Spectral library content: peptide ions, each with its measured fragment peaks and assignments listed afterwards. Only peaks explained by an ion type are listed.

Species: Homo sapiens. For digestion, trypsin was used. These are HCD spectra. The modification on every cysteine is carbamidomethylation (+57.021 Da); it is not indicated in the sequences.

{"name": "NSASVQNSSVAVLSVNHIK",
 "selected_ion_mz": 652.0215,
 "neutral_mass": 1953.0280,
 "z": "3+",
 "m_z": [101.072,110.072,129.103,130.087,147.113,159.113,173.129,174.088,184.073,185.056,187.108,201.124,202.083,228.135,243.110,255.109,256.094,258.146,273.120,342.142,397.258,511.301,697.402,739.417,739.911,748.416,810.487,909.555,980.592,1079.669,1166.696],
 "abundance": [30.8,28.5,50.9,29.5,47.8,17.0,18.8,54.4,21.0,14.9,16.5,22.3,100.0,16.8,15.3,15.1,20.0,14.7,37.2,22.2,19.5,23.3,74.4,14.5,18.9,14.1,81.4,38.9,69.6,20.2,17.7],
 "ion": ["Imm-Q","Imm-H","y1-H2O","y1-NH3","y1","int(SV-CO)","int(LS-CO)","a2","b2-H2O","b2-NH3","int(SV)","int(LS)","b2","int(VQ)","int(QN)","b3-H2O","b3-NH3","int(ASV)","b3","b4-H2O","y3","y4","y6","y14-H2O++","y14-NH3++","y14++","y7","y8","y9","y10","y11"]}
Conf.: 99%

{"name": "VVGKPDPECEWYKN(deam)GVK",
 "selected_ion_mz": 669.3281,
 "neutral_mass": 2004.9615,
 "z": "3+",
 "m_z": [129.102,130.086,133.043,136.076,147.113,159.092,171.149,199.144,285.193,303.203,387.134,398.207,400.220,418.229,476.161,516.178,546.326,596.344,709.390,728.257,895.467,1024.507,1111.525,1184.552,1185.547,1410.642],
 "abundance": [100.0,14.8,5.6,41.6,23.6,11.6,49.5,9.9,4.1,19.6,3.5,4.2,9.0,32.8,2.8,6.5,5.4,3.9,7.9,4.2,7.3,3.0,3.5,4.4,5.1,6.9],
 "ion": ["y1-H2O","y1-NH3","Imm-C(cam)","Imm-Y","y1","Imm-W","a2","b2","y3-H2O","y3","int(PEC)","int(GKPD)","y4-H2O","y4","int(CEW)","int(PECE)","y5","b6","y6","int(PDPECE)","y7","y8","b10","y9","y9 isotope","y11"]}
Conf.: 99%

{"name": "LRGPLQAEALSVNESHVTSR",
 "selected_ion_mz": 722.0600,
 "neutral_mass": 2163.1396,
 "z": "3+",
 "m_z": [101.071,102.055,110.072,175.119,201.087,244.092,253.165,262.151,300.166,363.198,368.728,433.247,462.266,465.226,468.767,537.352,599.326,665.410,686.357,736.448,815.398,837.495,865.487,912.413,929.442,936.525,1028.513,1049.614,1115.543,1118.628,1136.645],
 "abundance": [27.1,30.1,59.3,56.1,23.6,23.5,14.4,16.8,26.0,41.1,19.9,31.7,38.7,15.0,26.0,18.9,40.3,38.1,63.8,28.4,37.4,13.2,59.9,17.3,100.0,85.7,31.6,16.3,63.0,23.8,20.5],
 "ion": ["Imm-Q","Imm-E","Imm-H","y1","int(AE)","int(NE)","b2-NH3","y2","y5++","y3","b7++","b8++","y4","y8++","b9++","b5","y5","b6","y6","b7","y7","a8","b8","y8-NH3","y8","b9","y9","b10","y10","b11-H2O","b11"]}
Conf.: 90%

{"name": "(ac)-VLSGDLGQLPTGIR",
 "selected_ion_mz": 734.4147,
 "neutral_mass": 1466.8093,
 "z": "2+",
 "m_z": [175.119,255.172,260.088,342.203,373.173,381.215,514.252,526.296,543.328,627.340,656.412,784.472,841.491,925.506,954.573,1069.595,1126.626,1213.656],
 "abundance": [30.6,38.5,14.4,11.6,58.9,4.5,14.9,5.1,100.0,11.0,39.6,23.2,90.9,9.0,19.6,15.2,28.1,24.5],
 "ion": ["y1","b2","int(SGD)","b3","int(LSGD)","b4-H2O","b5","y5-NH3","y5","b6","y6","y7","y8","b9","y9","y10","y11","y12"]}
Conf.: 99%

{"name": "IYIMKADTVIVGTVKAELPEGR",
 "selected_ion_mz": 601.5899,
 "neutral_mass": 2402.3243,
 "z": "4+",
 "m_z": [136.076,173.129,175.120,185.165,201.124,213.160,228.171,229.622,232.141,240.135,249.160,258.145,260.144,277.155,315.167,361.185,387.188,390.239,441.210,442.265,450.253,458.237,499.786,569.814,571.322,578.822,619.351,628.360,682.351,684.900,700.364,771.402,877.990,899.497,918.476,936.491,942.035,998.563,1017.550,1035.556,1099.618,1156.639,1255.699],
 "abundance": [69.4,6.6,9.3,17.2,7.7,7.0,6.0,9.7,48.1,19.1,73.9,9.4,8.4,34.6,5.2,8.2,5.7,7.6,7.4,5.7,21.6,60.7,5.1,18.2,52.3,43.5,10.9,32.1,7.0,18.3,42.5,100.0,10.8,45.4,7.6,9.3,6.2,12.4,6.4,18.3,5.5,22.1,10.8],
 "ion": ["Imm-Y","int(TV-CO)","y1","int(VI-CO)","int(TV)","int(VI)","int(VK)","y4++","y2","int(VGT-H2O)","a2","int(VGT)","int(MK)","b2","int(KAD)","y3","int(ADTV)","b3","y4-NH3","int(KAEL)","y8++","y4","y9++","y11-H2O++","y5","y11++","y12-H2O++","y12++","y6-H2O","y13++","y6","y7","y17++","y8","b8-H2O","b8","y18++","y9","b9-H2O","b9","y10","y11","y12"]}
Conf.: 99%

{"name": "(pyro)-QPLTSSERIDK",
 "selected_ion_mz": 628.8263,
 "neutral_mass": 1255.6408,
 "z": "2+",
 "m_z": [102.056,112.087,129.102,130.086,147.113,181.097,183.149,187.144,197.129,209.092,211.144,215.139,262.140,294.181,405.213,417.720,423.225,460.212,468.245,531.326,660.367,730.371,747.399,816.424,817.409,834.430,882.429,918.461,935.479,1048.563,1110.547],
 "abundance": [10.6,16.1,91.8,60.7,51.1,59.6,18.6,40.3,20.5,54.2,9.6,25.0,22.2,17.2,16.6,10.8,14.8,9.3,21.4,20.0,18.7,10.2,62.5,13.7,13.2,100.0,15.9,9.2,50.0,17.4,19.6],
 "ion": ["Imm-E","Imm-R-NH3","y1-H2O","y1-NH3","y1","a2","int(PL-CO)","int(LT-CO)","int(LT-H2O)","b2","int(PL)","int(LT)","y2","a3","b4-H2O","y7++","b4","int(SSER)","y8++","y4","y5","y6-NH3","y6","y7-H2O","y7-NH3","y7","b8","y8-NH3","y8","y9","b10"]}
Conf.: 99%